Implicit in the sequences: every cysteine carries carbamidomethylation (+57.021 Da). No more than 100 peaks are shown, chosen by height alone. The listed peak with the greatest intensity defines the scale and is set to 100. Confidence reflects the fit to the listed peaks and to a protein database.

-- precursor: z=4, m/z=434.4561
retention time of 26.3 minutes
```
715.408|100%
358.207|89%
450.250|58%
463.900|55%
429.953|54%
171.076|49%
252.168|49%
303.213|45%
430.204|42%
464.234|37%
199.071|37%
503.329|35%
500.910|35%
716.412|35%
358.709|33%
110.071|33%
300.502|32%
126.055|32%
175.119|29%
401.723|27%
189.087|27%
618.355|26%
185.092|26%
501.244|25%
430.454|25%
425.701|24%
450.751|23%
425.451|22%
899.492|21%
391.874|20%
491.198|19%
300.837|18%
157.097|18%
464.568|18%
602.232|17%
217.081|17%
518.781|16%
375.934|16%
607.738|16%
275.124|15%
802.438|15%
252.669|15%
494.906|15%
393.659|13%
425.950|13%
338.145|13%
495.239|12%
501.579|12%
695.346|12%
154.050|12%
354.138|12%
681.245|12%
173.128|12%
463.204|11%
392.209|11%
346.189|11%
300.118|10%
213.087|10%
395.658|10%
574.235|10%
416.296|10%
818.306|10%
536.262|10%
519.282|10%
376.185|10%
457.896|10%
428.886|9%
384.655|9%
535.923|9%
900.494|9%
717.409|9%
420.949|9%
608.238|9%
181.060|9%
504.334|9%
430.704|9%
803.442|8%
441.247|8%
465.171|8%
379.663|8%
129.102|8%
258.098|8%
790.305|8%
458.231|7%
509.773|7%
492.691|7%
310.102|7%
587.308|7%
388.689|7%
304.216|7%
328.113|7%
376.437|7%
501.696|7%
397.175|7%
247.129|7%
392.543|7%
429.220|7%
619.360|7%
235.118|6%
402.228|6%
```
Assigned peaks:
y1 175.119
y2 303.213
y3 416.296
y4 503.329
y4^2 252.168
y5 618.355
y6 715.408
y6^2 358.207
y7 802.438
y7^2 401.723
y8 899.492
y8^2 450.250
y8^3 300.502
y9^2 518.781
y9^3 346.189
y10^2 587.308
y10^3 391.874
y12^2 695.346
y12^3 463.900
y14^3 535.923
b2 217.081
y8-18^2 441.247
y9-18^2 509.773
b2-18 199.071
b3-18 328.113
b6-18 681.245
b7-18 818.306
b9-18^2 501.696
b11-18^2 607.738
a2 189.087
p-18^4 429.953
p-17^4 430.204
int PS-28 157.097
int PS 185.092
int PD 213.087
int HP 235.118
int HH-28 247.129
int HH 275.124
int SPD 300.118
int SEH 354.138
int SEHH 491.198
immonium H 110.071
y4^2 isotope 252.669
y8^3 isotope 300.837
y2 isotope 304.216
y6^2 isotope 358.709
y10^3 isotope 392.209
y10^3 2nd isotope 392.543
y7^2 isotope 402.228
p-17^4 isotope 430.454
p-17^4 2nd isotope 430.704
y8^2 isotope 450.751
y12^3 isotope 464.234
y12^3 2nd isotope 464.568
y4 isotope 504.334
y9^2 isotope 519.282
y14^3 isotope 536.262
b11-18^2 isotope 608.238
y5 isotope 619.360
y6 isotope 716.412
y6 2nd isotope 717.409
y7 isotope 803.442
y8 isotope 900.494
Leading candidate: ESESEHHPSPDSIKR (confidence 99%)
Molecular formula: C71H111N23O28 | Calculated monoisotopic mass: 1733.7969 Da | Precursor mass error: -0.9 ppm | Backbone bonds with an ion: 13 of 14 | Species: Homo sapiens | Precursor neutral mass: 1733.795 Da | Residues the ladder does not order: S4-E5

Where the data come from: Organism of origin: Homo sapiens. The protease used was trypsin. Fragmentation by HCD.